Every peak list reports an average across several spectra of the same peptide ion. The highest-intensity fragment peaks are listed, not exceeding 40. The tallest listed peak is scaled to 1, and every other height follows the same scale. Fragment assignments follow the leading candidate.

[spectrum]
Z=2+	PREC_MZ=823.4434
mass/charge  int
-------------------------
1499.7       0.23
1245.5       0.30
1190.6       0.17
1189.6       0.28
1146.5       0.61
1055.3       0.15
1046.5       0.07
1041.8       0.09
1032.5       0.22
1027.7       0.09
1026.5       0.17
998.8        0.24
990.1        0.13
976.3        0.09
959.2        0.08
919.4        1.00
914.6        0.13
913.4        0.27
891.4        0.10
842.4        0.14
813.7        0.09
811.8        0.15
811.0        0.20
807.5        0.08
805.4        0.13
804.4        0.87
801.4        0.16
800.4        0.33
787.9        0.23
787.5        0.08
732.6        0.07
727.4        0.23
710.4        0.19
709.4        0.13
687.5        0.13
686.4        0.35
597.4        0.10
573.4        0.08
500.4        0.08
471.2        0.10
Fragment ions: b5 = 500.4, b6-NH3 = 597.4, b7-H2O = 709.4, b7-NH3 = 710.4, b7 = 727.4, y7 = 804.4, y7 isotope = 805.4, b8 = 842.4, y8 = 919.4, y9 = 1032.5, y10 = 1146.5, y11 = 1245.5, b14 = 1499.7
Candidates: {"SSIIVNLDPANDFIK": "90%"}
Monoisotopic mass: 1644.8723 Da; Intensity explained: 51%; Bond coverage: 6 of 14; Protein: GPN-loop GTPase 2 (gpn2, Q9UTL7); Order not fixed by the main ion series: S1-I4, P9-I14

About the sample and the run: Sample species: Schizosaccharomyces pombe. The fragmentation method was CID. The fragment scans are low resolution (about ±0.5 m/z).